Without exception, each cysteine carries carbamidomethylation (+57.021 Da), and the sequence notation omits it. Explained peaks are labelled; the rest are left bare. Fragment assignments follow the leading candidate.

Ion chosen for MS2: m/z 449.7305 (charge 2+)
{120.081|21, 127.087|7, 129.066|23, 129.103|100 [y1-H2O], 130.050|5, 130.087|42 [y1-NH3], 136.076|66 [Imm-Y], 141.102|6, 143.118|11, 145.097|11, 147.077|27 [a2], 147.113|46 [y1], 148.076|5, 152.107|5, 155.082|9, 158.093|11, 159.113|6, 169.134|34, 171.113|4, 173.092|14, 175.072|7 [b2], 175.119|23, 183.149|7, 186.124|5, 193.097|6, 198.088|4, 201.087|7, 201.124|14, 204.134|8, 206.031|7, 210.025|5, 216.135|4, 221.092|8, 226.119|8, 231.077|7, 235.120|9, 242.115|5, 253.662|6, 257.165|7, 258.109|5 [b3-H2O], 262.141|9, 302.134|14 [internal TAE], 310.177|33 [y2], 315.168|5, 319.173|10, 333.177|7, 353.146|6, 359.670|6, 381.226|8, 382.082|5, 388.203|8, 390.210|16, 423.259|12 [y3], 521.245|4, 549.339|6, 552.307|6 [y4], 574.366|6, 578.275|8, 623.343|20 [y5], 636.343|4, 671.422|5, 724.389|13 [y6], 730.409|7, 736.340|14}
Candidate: SSTAEIYK
P(correct): 99%
Calculated monoisotopic mass: 897.4444 Da; Precursor mass error: +2.3 ppm; Bond coverage: 6 of 7; Observed mass: 897.446 Da; Residues the ladder does not order: none

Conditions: Sample conditions: organism: Clostridium kluyveri-dominated enrichment culture; material: cell pellet; medium: mineral medium. Digestion: trypsin. Fragment spectra were generated by HCD and measured on Q Exactive.